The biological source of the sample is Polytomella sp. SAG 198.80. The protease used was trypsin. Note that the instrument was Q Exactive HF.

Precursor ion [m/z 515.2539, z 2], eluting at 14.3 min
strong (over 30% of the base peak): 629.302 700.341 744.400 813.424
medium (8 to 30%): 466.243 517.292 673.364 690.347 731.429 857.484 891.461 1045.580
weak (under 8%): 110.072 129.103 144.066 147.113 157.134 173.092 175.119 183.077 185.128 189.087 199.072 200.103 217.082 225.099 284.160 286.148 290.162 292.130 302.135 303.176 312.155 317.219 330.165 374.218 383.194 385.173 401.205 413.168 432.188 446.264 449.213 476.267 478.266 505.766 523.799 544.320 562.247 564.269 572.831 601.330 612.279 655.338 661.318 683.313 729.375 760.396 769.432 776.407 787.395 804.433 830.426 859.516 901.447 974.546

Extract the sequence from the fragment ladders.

The precursor ion at m/z 515.2539 carries charge 2+, so its neutral mass is 1028.493 Da.

Reading from the C-terminal end, the y series starts at water plus a proton (19.018):
y1 175.119: +156.101 = R
y2 303.176: +128.057 = Q
y3 466.243: +163.067 = Y
y4 629.302: +163.059 = Y
y5 700.341: +71.039 = A
y6 813.424: +113.083 = L/I
Going from the last y ion to the whole peptide (MH+): 216.08 = possibly D + T, or E + S (order not shown)

The b series goes from the N-terminus, and its starting value is a proton (1.007):
b2 217.082: +216.075 = possibly D + T, or E + S (order not shown)
b3 330.165: +113.083 = L/I
b4 401.205: +71.040 = A
b5 564.269: +163.064 = Y
Last b ion to whole peptide (MH+, less water): 447.22 = residues not identified by this step

These steps get as far as [gap 216.075]LAYYQR, leaving the gaps open. Read L as L or I.

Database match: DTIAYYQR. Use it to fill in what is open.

216.075: DT, 216.075 by calculation
Peptide mass: 1028.493 Da (calculated).

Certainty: secure
Ions assigned: 157.134 (int IA-CO), 175.119 (y1), 185.128 (int IA), 189.087 (a2), 199.072 (b2-H2O), 217.082 (b2), 286.148 (y2-NH3), 292.130 (int YQ), 303.176 (y2), 312.155 (b3-H2O), 330.165 (b3), 383.194 (b4-H2O), 401.205 (b4), 449.213 (y3-NH3), 466.243 (y3), 564.269 (b5), 612.279 (y4-NH3), 629.302 (y4), 683.313 (y5-NH3), 700.341 (y5), 813.424 (y6)